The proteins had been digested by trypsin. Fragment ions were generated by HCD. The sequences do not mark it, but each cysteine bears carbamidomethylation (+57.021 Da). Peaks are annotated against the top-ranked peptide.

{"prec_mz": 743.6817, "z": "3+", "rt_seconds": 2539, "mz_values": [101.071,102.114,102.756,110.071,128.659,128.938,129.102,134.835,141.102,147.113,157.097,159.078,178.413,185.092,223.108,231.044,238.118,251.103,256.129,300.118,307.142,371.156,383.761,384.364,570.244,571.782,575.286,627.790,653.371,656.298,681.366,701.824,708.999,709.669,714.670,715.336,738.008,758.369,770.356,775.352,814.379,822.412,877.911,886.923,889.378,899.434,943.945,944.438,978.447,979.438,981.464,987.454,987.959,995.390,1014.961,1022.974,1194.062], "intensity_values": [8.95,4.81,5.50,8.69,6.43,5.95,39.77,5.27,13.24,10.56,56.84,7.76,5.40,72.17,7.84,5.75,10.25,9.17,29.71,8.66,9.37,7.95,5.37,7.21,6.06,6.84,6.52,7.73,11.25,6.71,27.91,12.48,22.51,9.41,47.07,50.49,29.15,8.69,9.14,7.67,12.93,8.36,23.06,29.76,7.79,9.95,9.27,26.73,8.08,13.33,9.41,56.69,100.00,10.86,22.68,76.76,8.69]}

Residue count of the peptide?
Its length is 19 residues.

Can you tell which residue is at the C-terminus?
Lysine, i.e. K.

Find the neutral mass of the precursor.
Evaluating 3 × (m/z − 1.00728) gives 2228.023 Da.

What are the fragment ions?
y1 +K at 147.11 | y2 +C at 307.14 | y7 at 899.43 | y9++ +DK at 571.78 | y11++ +ME at 701.82 | y12++ +L at 758.37 | y15++ +DQQ at 943.95 | y16++ +S at 987.45 | y17++ +A at 1022.97 | y18+++ +P at 714.67 | b2 +SP at 185.09 | b3 +A at 256.13 | y1-H2O at 129.10 | y10-NH3++ at 627.79 | y14-NH3++ at 877.91 | y16-H2O++ at 978.45 | b3-H2O at 238.12 | a2 at 157.10 | p-NH3+++ at 738.01 | internal AS at 159.08 | internal PASD at 371.16 | imm. Q at 101.07 | y16++ isotope at 987.96

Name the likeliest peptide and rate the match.
SPASDQQLMEDKTSRFTCK
Reliability: secure, 99%
Not ruled out: none